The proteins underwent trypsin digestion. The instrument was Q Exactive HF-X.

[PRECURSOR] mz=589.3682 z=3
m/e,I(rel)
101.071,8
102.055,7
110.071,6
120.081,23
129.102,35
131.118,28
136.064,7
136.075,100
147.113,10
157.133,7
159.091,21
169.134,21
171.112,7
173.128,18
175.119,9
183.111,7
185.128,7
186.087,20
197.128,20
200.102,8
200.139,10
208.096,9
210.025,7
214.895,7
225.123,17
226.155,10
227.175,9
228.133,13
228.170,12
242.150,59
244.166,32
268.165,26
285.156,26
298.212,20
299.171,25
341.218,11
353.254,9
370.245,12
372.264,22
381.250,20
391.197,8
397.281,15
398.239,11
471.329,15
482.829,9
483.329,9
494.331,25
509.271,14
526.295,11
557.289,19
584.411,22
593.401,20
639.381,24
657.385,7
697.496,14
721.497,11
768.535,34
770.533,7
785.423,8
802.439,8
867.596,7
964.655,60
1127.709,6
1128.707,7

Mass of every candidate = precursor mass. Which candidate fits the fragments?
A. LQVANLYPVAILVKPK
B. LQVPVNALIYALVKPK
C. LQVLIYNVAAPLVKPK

A fits best. The number of matched b and y ions is 16 for A, 7 for B and 7 for C.

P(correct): 99%
Labelled peaks:
y1 147.113
y2 244.166
y3 372.264
y4 471.329
y5 584.411
y6 697.496
y7 768.535
y8 867.596
y9 964.655
y9 2+ 482.829
y10 1127.709
b2 242.150
b3 341.218
b5 526.295
b6 639.381
b7 802.439
y1-H2O 129.102
y2-H2O 226.155
b2-NH3 225.123
b5-NH3 509.271
b7-NH3 785.423
int(AI-CO) 157.133
int(PV-CO) 169.134
int(VA) 171.112
int(AI) 185.128
int(AN) 186.087
int(PV) 197.128
int(QV-CO) 200.139
int(IL) 227.175
int(QV) 228.133
int(VK) 228.170
int(PVA) 268.165
int(VAN) 285.156
int(AIL) 298.212
int(QVA) 299.171
int(PVAI) 381.250
int(NLY) 391.197
int(VAIL) 397.281
int(VANL) 398.239
int(PVAIL) 494.331
int(PVAILV) 593.401
immonium Q 101.071
immonium Y 136.075
y9 2+ isotope 483.329
y10 isotope 1128.707